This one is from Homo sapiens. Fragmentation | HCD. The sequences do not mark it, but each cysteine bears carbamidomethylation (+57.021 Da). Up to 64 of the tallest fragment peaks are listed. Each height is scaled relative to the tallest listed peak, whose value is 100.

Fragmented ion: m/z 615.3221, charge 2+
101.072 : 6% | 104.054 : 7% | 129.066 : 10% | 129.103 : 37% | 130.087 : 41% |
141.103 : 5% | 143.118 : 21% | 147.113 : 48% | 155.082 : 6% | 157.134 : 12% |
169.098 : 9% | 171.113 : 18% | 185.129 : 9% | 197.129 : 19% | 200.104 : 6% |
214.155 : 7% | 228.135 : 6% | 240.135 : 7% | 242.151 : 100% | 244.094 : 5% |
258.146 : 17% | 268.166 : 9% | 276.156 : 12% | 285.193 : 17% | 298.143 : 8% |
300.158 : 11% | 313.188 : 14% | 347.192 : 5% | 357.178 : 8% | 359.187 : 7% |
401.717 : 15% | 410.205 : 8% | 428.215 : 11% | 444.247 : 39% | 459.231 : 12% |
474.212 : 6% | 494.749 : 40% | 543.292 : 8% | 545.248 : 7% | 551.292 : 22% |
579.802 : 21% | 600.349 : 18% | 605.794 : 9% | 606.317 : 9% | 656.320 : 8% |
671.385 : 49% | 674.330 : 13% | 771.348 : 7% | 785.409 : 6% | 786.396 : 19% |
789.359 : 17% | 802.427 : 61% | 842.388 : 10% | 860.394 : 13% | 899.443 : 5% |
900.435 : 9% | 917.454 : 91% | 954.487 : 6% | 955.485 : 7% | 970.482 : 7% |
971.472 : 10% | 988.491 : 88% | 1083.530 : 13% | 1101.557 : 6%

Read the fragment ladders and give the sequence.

The neutral mass is 1228.630 Da for the 2+ precursor at m/z 615.3221.

y ions read from the C-terminal end; the starting point is water plus a proton (19.018):
y1 147.113: +128.095 = K
y2 276.156: +129.043 = E
y3 347.192: +71.036 = A
y4 444.247: +97.055 = P
y5 600.349: +156.102 = R
y6 671.385: +71.036 = A
y7 802.427: +131.042 = M
y8 917.454: +115.027 = D
y9 988.491: +71.037 = A
Mass difference, last y ion to MH+: 241.15 = possibly L/I + Q (order not shown)

b ions read from the N-terminal end; the starting point is a proton (1.007):
b(n) 129.066: +128.059 = possibly Q, or A + G (order not shown)
b(n) 242.151: +113.085 = L/I
b(n) 313.188: +71.037 = A
b(n) 428.215: +115.027 = D
b(n) 786.396: +358.181 = a gap, left open
b(n) 954.487: +168.091 = possibly A + P (order not shown)
b(n) 1083.530: +129.043 = E
Last b ion to MH+ minus water: 128.10 = K

Sequence with mass gaps: [gap 128.059]LADMARPAEK. Leu and Ile weigh the same, so both are written L.

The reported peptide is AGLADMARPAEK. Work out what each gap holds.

AG accounts for the 128.059 gap (calc. 128.059).
Calculated mass 1228.623 Da; observed 1228.630 Da.

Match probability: 99%
Peak annotations: y1 (147.113) | y2 (276.156) | y3 (347.192) | y4 (444.247) | y5 (600.349) | y6 (671.385) | y7 (802.427) | y7^2 (401.717) | y8 (917.454) | y8^2 (459.231) | y9 (988.491) | y9^2 (494.749) | y10^2 (551.292) | y11^2 (579.802) | b2 (129.066) | b3 (242.151) | b4 (313.188) | b5 (428.215) | b8 (786.396) | b10 (954.487) | b11 (1083.530) | y1-H2O (129.103) | y1-NH3 (130.087) | y2-H2O (258.146) | y8-H2O (899.443) | y8-NH3 (900.435) | y9-H2O (970.482) | y9-NH3 (971.472) | b5-H2O (410.205) | a2 (101.072) | a3 (214.155) | a4 (285.193) | p-H2O^2 (606.317) | PA-CO internal (141.103) | GL-CO internal (143.118) | LA-CO internal (157.134) | PA internal (169.098) | GL internal (171.113) | LA internal (185.129) | PAE internal (298.143) | LAD internal (300.158) | GLAD internal (357.178) | MAR internal (359.187) | DMAR internal (474.212) | imm M (104.054) | b10+i (955.485)